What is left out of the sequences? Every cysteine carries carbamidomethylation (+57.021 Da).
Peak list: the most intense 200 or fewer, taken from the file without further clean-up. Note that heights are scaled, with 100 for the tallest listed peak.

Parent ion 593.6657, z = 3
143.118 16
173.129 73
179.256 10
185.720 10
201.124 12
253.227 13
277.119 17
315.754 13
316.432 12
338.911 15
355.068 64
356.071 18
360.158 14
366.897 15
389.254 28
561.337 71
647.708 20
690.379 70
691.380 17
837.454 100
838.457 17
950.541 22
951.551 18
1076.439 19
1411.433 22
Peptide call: TVMDLAVVLFETATLR (probable)
Formula: C80H135N19O24S
Calculated mass: 1777.9648 Da
Error: +5.9 ppm
Bonds covered: 6 of 15
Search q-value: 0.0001
Source protein: Endoplasmin (Hsp90b1, P08113)
Residues: 709-724
Taxon: Mus musculus
Measured neutral mass: 1777.975 Da
Assignments:
* 389.254 = y3
* 561.337 = y5
* 690.379 = y6
* 837.454 = y7
* 950.541 = y8
* 201.124 = b2
* 173.129 = a2
* 277.119 = internal FE
* 691.380 = y6 isotope
* 838.457 = y7 isotope
* 951.551 = y8 isotope

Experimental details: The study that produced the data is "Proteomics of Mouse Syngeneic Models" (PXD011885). Species: Mus musculus. The sample: strain: F9; tumor type: teratocarcinoma; extract: membrane-enriched fraction. The proteins had been digested by trypsin. MS instrument: Q Exactive | fragmentation: HCD.